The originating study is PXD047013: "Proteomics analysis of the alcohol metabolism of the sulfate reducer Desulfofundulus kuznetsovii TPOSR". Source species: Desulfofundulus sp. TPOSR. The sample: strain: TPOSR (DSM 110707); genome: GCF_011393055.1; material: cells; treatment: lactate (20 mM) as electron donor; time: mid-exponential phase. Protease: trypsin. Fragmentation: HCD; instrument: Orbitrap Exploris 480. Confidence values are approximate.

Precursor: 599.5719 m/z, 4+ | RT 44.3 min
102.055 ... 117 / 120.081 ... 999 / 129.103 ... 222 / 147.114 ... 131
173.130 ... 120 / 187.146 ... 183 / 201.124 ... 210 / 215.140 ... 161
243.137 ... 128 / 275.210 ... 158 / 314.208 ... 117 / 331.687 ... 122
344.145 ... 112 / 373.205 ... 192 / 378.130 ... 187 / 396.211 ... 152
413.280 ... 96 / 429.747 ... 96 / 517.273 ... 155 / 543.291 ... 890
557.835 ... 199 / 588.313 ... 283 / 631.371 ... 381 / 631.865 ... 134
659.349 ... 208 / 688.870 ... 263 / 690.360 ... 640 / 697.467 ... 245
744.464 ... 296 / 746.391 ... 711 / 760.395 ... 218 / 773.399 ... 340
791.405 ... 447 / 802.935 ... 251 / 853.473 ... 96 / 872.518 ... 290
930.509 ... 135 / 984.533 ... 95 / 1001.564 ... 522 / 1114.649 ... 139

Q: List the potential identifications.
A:
#1 IRSADFTLDDFLEQLQEVKK (prob. 0.99)

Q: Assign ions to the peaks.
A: 120.081 = immonium F, 543.291 = b5+, 746.391 = y12++, 690.360 = b6+, 1001.564 = y8+, 791.405 = b7+, 631.371 = y5+, 773.399 = b7-H2O+, 744.464 = y6+, 872.518 = y7+, 688.870 = y11++, 802.935 = y13++, 129.103 = y1-H2O+, 557.835 = y9++, 378.130 = int(DDF), 187.146 = int(TL-CO), 215.140 = int(TL), 275.210 = y2+, 396.211 = b7++, 1114.649 = y9+, 147.114 = y1+, 243.137 = int(LE), 102.055 = immonium E, 344.145 = int(LDD), 984.533 = y8-NH3+

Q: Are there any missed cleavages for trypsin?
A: After R2 and K19; 2 in total.

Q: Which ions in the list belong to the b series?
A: b5, b6 and b7.